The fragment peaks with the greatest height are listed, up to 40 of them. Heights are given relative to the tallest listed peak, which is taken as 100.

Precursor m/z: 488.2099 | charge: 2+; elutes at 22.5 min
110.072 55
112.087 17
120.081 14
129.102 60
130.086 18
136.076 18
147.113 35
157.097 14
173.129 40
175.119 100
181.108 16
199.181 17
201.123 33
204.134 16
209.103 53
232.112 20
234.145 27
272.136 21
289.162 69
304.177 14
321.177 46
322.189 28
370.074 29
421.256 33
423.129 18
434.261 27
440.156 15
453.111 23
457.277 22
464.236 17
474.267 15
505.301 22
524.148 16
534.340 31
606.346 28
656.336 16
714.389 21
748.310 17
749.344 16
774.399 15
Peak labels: y1 (147.113), y2 (234.145), y3 (321.177), y4 (434.261), y5 (505.301), y6 (606.346), b3 (370.074), y1-H2O (129.102), y1-NH3 (130.086), b4-H2O (453.111), b5-H2O (524.148)
Proposed peptide: C(+47.98)AM(+15.99)TALSSK
How sure: high, 85%
Elemental formula: C36H66N10O17S2 | Calculated mass: 974.4049 Da | Mass error: +0.4 ppm | Bond coverage: 6 of 8 | Protein: T-complex protein 1 subunit eta (Cct7, P80313) | Organism: Mus musculus | Neutral mass: 974.405 Da | Order not shown by the fragments: C1-M3

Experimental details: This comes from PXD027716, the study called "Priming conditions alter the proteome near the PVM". Taxon: Mus musculus. Experimental condition: strain: T. gondii ME49 expressing GFP and luciferase; material: bone marrow-derived dendritic cells; treatment: Toxoplasma gondii infection; time: 2 h post-infection. The proteins were cleaved with trypsin. Mass spectrometer Q Exactive HF, fragmentation HCD.